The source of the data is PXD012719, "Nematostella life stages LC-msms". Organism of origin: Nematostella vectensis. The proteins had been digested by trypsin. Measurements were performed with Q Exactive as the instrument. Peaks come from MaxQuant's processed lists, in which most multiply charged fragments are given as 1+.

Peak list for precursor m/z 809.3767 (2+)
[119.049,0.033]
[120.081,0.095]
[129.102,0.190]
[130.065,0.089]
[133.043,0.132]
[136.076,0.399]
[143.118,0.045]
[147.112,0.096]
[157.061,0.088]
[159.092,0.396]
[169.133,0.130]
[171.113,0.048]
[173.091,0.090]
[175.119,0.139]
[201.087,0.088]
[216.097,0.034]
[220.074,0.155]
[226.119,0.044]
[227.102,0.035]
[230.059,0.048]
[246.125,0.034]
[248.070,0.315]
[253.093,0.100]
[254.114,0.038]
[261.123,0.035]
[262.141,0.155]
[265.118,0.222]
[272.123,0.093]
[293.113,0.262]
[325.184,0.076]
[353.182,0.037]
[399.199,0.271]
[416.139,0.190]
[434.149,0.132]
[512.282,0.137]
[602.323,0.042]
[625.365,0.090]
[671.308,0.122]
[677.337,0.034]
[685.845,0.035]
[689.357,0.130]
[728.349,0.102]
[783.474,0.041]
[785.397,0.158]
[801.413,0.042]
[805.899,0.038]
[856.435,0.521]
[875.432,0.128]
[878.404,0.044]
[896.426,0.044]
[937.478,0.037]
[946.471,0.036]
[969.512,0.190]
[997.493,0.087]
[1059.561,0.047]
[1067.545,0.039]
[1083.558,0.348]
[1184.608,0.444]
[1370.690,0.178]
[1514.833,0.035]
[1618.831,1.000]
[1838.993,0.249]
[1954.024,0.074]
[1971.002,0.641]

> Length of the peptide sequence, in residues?
Number of residues: 13.

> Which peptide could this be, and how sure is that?
C(cam)SWTNIAC(cam)LLHDK
Confidence: almost certain
Competing matches: none found

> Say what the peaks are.
129.102 → y1-H2O
133.043 → a1
147.112 → y1
159.092 → W immonium
216.097 → internal-TN
220.074 → a2
230.059 → b2-H2O
248.070 → b2
253.093 → internal-HD
262.141 → y2
399.199 → y3
416.139 → b3-H2O
434.149 → b3
512.282 → y4
625.365 → y5
677.337 → y11-NH3++
685.845 → y11++
785.397 → y6
856.435 → y7
969.512 → y8
1083.558 → y9
1184.608 → y10
1370.690 → y11

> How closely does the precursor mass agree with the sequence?
Theory gives m/z 809.3792; the error is then -3.1 ppm.